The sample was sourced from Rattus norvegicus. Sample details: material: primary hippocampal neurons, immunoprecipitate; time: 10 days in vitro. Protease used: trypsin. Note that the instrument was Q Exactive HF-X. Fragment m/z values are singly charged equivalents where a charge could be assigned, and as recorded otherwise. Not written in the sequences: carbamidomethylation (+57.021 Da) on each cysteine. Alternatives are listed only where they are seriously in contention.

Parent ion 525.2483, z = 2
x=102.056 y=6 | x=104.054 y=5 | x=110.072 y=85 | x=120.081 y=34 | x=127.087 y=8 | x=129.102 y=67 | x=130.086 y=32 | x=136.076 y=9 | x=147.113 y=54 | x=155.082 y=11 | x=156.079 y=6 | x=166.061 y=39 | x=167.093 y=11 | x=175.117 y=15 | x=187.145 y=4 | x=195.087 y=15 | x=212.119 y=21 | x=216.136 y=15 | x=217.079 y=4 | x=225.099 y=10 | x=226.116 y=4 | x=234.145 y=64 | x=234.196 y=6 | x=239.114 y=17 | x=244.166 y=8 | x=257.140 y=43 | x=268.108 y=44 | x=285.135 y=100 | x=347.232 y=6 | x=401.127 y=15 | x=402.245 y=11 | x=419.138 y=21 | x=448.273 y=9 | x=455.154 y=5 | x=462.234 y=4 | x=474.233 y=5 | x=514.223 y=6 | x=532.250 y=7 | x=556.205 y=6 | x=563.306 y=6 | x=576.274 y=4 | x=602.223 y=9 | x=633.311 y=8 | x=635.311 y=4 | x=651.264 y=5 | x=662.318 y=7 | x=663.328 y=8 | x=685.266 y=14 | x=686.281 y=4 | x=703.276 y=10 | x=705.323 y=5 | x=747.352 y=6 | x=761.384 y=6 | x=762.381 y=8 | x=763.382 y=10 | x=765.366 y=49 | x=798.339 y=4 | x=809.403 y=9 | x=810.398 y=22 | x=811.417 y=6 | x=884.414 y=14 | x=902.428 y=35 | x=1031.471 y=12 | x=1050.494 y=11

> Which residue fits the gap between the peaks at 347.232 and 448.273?
Gap 101.041: threonine (T), residue mass 101.048.

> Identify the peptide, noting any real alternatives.
FHSDDTISK
Probability: 0.99

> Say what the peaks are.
{"110.072": "imm H", "120.081": "imm F", "129.102": "y1-H2O", "130.086": "y1-NH3", "147.113": "y1", "216.136": "y2-H2O", "225.099": "internal-HS", "234.145": "y2", "257.140": "a2", "285.135": "b2", "347.232": "y3", "448.273": "y4", "455.154": "internal-HSDD", "563.306": "y5", "602.223": "b5", "685.266": "b6-H2O", "703.276": "b6", "747.352": "y7-H2O", "765.366": "y7", "798.339": "b7-H2O", "884.414": "y8-H2O", "902.428": "y8"}

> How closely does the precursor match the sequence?
Against the calculated m/z of 525.2485, the error is -0.5 ppm.